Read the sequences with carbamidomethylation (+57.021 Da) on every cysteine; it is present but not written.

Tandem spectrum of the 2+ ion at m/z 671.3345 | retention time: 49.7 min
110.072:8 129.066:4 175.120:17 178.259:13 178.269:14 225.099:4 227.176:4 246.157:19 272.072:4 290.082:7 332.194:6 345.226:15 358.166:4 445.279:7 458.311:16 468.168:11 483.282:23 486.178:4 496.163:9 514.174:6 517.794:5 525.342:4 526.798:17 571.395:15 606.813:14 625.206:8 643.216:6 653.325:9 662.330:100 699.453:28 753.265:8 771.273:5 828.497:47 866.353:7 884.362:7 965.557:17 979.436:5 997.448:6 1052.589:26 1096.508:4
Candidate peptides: {"ECSHEQLLVAR": "99%"}
Mods: only the fixed ones | Error: +2.8 ppm | Matched intensity: 86% | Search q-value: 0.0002 | Organism: Rhizobium etli | Observed mass: 1340.654 Da | Residues the ladder does not order: none
Interpreted peaks:
| m/z | ion |
|---|---|
| 110.07 | immonium H |
| 175.12 | y1 |
| 225.10 | SH internal |
| 227.18 | LL internal |
| 246.16 | y2 |
| 272.07 | b2-H2O |
| 290.08 | b2 |
| 345.23 | y3 |
| 458.31 | y4 |
| 483.28 | y8²⁺ |
| 486.18 | a4 |
| 496.16 | b4-H2O |
| 514.17 | b4 |
| 517.79 | y9-H2O²⁺ |
| 526.80 | y9²⁺ |
| 571.40 | y5 |
| 606.81 | y10²⁺ |
| 625.21 | b5-H2O |
| 643.22 | b5 |
| 662.33 | p-H2O²⁺ |
| 699.45 | y6 |
| 753.27 | b6-H2O |
| 771.27 | b6 |
| 828.50 | y7 |
| 866.35 | b7-H2O |
| 884.36 | b7 |
| 965.56 | y8 |
| 979.44 | b8-H2O |
| 997.45 | b8 |
| 1052.59 | y9 |
| 1096.51 | b9 |

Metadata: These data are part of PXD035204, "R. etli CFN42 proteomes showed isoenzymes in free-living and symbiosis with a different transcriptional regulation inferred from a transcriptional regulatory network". Sample species: Rhizobium etli CFN 42. The sample: strain: CFN42; material: bacteroids from root nodules; setting: symbiosis with Phaseolus vulgaris; time: 18 days post-inoculation. Enzymatic digestion was performed using trypsin. The measurements used LTQ as the mass spectrometer and HCD for fragmentation.